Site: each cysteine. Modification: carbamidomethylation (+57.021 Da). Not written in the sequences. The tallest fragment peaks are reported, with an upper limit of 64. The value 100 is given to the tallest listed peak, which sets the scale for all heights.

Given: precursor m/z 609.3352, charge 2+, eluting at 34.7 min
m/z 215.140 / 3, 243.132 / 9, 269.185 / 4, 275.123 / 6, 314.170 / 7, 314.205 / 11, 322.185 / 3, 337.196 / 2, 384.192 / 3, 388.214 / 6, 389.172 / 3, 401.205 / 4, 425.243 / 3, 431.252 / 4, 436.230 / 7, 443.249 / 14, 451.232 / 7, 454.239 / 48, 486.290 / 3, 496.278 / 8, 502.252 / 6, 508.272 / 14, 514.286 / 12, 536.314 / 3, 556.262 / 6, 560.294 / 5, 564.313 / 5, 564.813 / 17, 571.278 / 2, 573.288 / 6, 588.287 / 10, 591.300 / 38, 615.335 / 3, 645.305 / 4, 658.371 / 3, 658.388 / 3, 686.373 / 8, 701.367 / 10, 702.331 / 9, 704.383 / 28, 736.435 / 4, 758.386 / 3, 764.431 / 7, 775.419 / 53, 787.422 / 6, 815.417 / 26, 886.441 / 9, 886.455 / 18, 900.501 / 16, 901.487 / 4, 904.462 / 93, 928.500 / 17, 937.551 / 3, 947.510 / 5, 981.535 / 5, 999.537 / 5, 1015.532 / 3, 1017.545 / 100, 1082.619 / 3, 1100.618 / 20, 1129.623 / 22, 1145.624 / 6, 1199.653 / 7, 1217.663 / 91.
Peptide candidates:
#1 SLIEALHHGGLA, high, 99%
Protein: CTP synthase (pyrG, B8GW64)
Location: 313-324
Precursor neutral mass: 1216.656 Da
Residues whose order the peaks leave open: S1-L2
Identified fragments: 215.140 is internal-IE-CO | 243.132 is internal-IE | 275.123 is internal-HH | 314.170 is internal-IEA | 314.205 is b3 | 322.185 is internal-ALH | 388.214 is y8^2+ | 425.243 is b4-H2O | 443.249 is b4 | 451.232 is internal-EALH | 454.239 is y5 | 486.290 is a5 | 496.278 is b5-H2O | 508.272 is b10^2+ | 514.286 is b5 | 564.813 is b11^2+ | 591.300 is y6 | 704.383 is y7 | 736.435 is a7 | 764.431 is b7 | 775.419 is y8 | 886.455 is y9-H2O | 901.487 is b8 | 904.462 is y9 | 999.537 is y10-H2O | 1015.532 is b10 | 1017.545 is y10 | 1217.663 is precursor

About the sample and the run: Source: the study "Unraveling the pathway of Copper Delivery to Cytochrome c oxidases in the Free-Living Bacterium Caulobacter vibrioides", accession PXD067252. Organism of origin: Caulobacter vibrioides NA1000. The sample: strain: NA1000; material: whole cells. enzyme=trypsin. Instrument of acquisition: timsTOF Pro.